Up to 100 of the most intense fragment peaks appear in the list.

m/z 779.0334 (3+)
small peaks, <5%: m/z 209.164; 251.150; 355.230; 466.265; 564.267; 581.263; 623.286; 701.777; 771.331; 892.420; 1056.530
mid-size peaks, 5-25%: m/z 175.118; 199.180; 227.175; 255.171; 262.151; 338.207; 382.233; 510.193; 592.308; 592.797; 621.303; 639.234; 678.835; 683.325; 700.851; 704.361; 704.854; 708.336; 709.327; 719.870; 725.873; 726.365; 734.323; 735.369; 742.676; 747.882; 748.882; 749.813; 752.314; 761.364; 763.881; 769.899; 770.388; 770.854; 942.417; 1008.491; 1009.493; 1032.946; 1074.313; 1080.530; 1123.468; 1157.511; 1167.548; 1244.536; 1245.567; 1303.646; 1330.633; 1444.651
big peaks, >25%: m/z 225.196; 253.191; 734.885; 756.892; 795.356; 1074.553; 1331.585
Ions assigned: 175.118 -> y1, 262.151 -> y2, 564.267 -> y5, 621.303 -> y6, 708.336 -> y7, 795.356 -> y8, 942.417 -> y9, 1157.511 -> y11, 1244.536 -> y12, 1331.585 -> y13, 1444.651 -> y14, 253.191 -> b2, 382.233 -> b3, 683.325 -> b6, 770.854 -> b14 2+, 1032.946 -> y20-H2O 2+, 225.196 -> a2
Putative IDs: {"[Delta:H(2)C(2)]-LLEGEDAHLSSSQFSSGSQSSR": "85%"}
Modified residues: an acetaldehyde adduct on the N-terminus | Theoretical neutral mass: 2334.0724 Da | Precursor error: +2.6 ppm | Share of listed intensity explained: 40% | Protein: Keratin, type I cytoskeletal 14 (KRT14, P02533) | Position in protein: 418-439 | Protein's organism: Homo sapiens | Precursor neutral mass: 2334.078 Da | Order not fixed by the main ion series: L1-L2, G4-D6, A7-H8, S12-Q13, S18-S20

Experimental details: Taxonomy: Plasmodium falciparum 3D7. Recorded for this sample: material: asexual blood-stage parasites (saponin-isolated); extract: anti-HA immunoprecipitate. Protease: trypsin. Note that the data were acquired on Q Exactive HF with HCD fragmentation.